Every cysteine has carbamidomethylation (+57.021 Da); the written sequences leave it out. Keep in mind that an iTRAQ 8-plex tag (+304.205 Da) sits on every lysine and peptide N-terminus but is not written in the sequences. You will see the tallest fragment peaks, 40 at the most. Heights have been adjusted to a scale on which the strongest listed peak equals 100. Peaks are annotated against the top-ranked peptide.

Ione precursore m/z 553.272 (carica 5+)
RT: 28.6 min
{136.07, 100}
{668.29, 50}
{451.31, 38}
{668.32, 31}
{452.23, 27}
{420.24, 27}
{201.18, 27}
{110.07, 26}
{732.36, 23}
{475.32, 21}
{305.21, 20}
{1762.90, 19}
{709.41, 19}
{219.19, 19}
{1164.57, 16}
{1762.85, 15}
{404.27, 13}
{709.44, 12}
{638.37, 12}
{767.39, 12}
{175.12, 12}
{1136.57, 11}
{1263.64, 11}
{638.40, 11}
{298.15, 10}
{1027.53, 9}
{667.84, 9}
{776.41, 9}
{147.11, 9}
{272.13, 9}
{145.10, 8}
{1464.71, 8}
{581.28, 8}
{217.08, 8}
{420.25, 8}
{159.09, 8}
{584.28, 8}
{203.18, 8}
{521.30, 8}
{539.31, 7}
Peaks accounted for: y1+ at 175.12, y3+ at 452.23, y5+ at 668.29, b1+ at 420.24, y2-NH3+ at 272.13, immonium H at 110.07, immonium Y at 136.07
Top candidate: DLQNNHHVAEIADYAVSEYNR - 60%
Neutral mass: 2761.324 Da

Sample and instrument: The sample comes from Arachis hypogaea. Sample conditions: run type: fraction series; material: shell; extract: high-pH reversed-phase peptide fraction; itraq channels: mixed treatment conditions. Digestion: trypsin. What were the spectra measured on? TripleTOF 5600.